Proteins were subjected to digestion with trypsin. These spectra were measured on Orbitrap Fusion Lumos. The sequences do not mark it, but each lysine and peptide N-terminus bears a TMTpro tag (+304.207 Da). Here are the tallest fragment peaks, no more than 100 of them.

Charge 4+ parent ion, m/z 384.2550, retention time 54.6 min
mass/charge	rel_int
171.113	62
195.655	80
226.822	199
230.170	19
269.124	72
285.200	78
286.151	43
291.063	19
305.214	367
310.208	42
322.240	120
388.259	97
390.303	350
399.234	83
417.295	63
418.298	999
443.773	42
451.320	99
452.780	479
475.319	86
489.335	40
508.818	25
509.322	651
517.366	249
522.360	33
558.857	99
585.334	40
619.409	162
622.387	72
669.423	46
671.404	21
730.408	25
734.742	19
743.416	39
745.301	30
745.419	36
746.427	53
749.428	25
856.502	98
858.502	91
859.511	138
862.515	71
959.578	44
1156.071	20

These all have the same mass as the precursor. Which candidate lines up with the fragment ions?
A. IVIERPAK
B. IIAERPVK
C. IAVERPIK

Answer: A
A count of matched b and y ions gives 10 for A, 3 for B and 4 for C.

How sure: 0.99
Assignments:
451.320 → y1
522.360 → y2
619.409 → y3
310.208 → y3 2+
388.259 → y4 2+
452.780 → y5 2+
509.322 → y6 2+
558.857 → y7 2+
418.298 → b1
517.366 → b2
443.773 → y5-H2O 2+
390.303 → a1
286.151 → int ER
399.234 → int IER
305.214 → tag ion